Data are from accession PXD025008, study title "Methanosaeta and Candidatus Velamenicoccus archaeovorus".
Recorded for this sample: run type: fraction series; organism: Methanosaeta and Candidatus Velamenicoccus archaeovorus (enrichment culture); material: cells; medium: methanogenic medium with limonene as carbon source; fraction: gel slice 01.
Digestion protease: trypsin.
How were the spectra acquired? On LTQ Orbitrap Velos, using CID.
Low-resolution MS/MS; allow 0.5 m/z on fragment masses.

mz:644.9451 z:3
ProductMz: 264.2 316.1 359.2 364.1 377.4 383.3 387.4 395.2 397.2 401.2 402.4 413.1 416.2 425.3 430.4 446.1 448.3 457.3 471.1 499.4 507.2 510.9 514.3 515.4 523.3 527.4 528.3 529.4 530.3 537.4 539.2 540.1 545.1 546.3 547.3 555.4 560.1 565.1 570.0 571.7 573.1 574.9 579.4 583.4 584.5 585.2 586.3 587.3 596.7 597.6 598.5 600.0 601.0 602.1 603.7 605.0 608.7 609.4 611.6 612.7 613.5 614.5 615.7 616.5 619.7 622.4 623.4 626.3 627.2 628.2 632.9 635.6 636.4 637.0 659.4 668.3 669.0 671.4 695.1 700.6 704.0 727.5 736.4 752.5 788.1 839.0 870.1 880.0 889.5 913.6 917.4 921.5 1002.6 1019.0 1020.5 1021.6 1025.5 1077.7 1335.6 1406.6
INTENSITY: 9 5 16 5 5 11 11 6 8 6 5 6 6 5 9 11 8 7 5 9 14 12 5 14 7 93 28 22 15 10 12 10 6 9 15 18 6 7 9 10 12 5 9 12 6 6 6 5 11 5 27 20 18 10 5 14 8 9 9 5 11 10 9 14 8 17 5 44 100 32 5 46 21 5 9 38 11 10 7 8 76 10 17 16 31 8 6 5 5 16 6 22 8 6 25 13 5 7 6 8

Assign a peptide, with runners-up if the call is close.
M[Oxidation]SQEDEGGAVGEEAPAPSR - confident, 99%

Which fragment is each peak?
m/z 264.2: y5++
m/z 359.2: y3
m/z 430.4: y4
m/z 457.3: y9++
m/z 510.9: b10++
m/z 527.4: y5
m/z 528.3: y5 iso1
m/z 598.5: y6
m/z 659.4: b13-H2O++
m/z 668.3: b13++
m/z 695.1: b14-H2O++
m/z 704.0: b14++
m/z 727.5: y7
m/z 736.4: b6
m/z 752.5: b15++
m/z 788.1: b16++
m/z 880.0: b18++
m/z 913.6: y9
m/z 921.5: b9
m/z 1020.5: b10
m/z 1021.6: b10 iso1
m/z 1077.7: b11
m/z 1335.6: b13
m/z 1406.6: b14

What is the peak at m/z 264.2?
m/z: 264.2 | Ion: y5++ | Description: the last 5 residues (PAPSR), charge 2+

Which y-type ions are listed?
y3, y4, y5, y6, y7 and y9.

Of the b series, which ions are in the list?
b6, b9, b10, b11, b13, b14, b15, b16 and b18.

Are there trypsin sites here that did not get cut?
None present.